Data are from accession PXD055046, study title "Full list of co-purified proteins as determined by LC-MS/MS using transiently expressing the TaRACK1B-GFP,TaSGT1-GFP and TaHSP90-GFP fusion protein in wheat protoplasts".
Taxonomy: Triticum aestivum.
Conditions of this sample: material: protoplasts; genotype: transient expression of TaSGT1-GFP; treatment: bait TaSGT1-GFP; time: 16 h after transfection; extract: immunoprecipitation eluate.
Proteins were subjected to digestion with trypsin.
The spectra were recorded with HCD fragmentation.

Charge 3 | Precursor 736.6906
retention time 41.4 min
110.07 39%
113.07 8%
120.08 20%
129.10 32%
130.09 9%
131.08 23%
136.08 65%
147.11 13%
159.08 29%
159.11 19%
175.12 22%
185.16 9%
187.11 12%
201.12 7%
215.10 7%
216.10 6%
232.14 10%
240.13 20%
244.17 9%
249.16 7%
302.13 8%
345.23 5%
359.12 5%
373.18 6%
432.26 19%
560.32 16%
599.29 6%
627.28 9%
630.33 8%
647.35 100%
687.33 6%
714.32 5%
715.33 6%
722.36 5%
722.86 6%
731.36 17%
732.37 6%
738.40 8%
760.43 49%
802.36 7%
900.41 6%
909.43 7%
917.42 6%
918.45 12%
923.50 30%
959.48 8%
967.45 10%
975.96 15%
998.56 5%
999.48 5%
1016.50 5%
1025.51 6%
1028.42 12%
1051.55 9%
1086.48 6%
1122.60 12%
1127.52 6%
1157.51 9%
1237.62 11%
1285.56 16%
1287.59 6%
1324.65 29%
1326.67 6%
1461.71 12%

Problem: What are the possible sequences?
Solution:
- ASVDSSSLHSDAQYISQSLGR | 99%

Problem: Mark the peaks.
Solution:
mz,ion
110.07,imm(H)
131.08,a2+
136.08,imm(Y)
159.08,b2+
159.11,SV-CO internal
175.12,y1+
187.11,SV internal
201.12,SL internal
215.10,VD internal
216.10,SQ internal
232.14,y2+
240.13,b3-H2O+
302.13,SVD internal
345.23,y3+
373.18,b4+
432.26,y4+
560.32,y5+
630.33,y6-NH3+
647.35,y6+
722.36,y13-H2O++
722.86,y13-H2O++ M+1
731.36,y13++
760.43,y7+
909.43,y17-H2O++
918.45,y17++
923.50,y8+
967.45,y18-NH3++
975.96,y18++
1016.50,y19-H2O++
1051.55,y9+
1086.48,b11+
1122.60,y10+
1157.51,b12+
1237.62,y11+
1285.56,b13+
1324.65,y12+
1461.71,y13+

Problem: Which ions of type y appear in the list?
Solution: y1, y2, y3, y4, y5, y6, y7, y8, y9, y10, y11, y12, y13, y17 and y18.

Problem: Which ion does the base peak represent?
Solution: The ion y6+ gives the peak at m/z 647.35; it corresponds to the last 6 residues (SQSLGR), charge 1+.

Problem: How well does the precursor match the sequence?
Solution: From the calculated m/z, 736.6891, an error of +2.0 ppm follows.

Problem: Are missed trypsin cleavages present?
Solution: None present.